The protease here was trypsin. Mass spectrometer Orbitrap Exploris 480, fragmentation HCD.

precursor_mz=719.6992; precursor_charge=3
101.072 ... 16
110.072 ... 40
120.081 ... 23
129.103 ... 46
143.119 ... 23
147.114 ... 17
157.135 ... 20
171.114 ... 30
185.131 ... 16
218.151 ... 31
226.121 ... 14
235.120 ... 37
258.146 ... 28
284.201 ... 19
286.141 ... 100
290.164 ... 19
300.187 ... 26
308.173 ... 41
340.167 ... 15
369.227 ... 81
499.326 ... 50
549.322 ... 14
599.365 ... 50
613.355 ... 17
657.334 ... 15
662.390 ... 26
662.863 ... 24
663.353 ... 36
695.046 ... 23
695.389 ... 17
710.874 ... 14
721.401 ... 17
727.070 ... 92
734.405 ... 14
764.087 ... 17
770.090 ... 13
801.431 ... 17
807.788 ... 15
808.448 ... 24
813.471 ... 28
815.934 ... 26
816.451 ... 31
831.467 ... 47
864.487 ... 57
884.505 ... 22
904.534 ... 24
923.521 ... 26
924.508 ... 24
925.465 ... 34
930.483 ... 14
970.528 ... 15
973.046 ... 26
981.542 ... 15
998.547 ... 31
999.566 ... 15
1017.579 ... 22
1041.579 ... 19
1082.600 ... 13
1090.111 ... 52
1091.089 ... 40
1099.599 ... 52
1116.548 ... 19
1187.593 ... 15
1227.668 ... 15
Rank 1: AVHPFTVFAAGEESDPAKAGR
Probability: 90%
Calculated monoisotopic mass: 2156.0651 Da; Precursor mass error: +5.0 ppm; Matched intensity: 22%; Bond coverage: 7 of 20; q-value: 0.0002; Protein: Sigma-54-dependent Fis family transcriptional regulator (C3Y92_01215, A0A4P6HFK0); Protein positions: 238-258
Peaks accounted for:
m/z 110.072: Imm-H
m/z 120.081: Imm-F
m/z 143.119: a2
m/z 171.114: b2
m/z 290.164: b3-H2O
m/z 300.187: y6²⁺
m/z 308.173: b3
m/z 599.365: y6
m/z 734.405: b7-H2O
m/z 801.431: y8
m/z 925.465: y18²⁺
m/z 930.483: y9
m/z 970.528: b9
m/z 1041.579: b10
m/z 1116.548: y11
m/z 1187.593: y12
Probable second peptide in the scan: NPQTNASIMLPPR (2+), giving b3 340.167, y3 369.227, y5 613.355, y7 813.471, y8 884.505, y9 998.547, y10 1099.599, y11 1227.668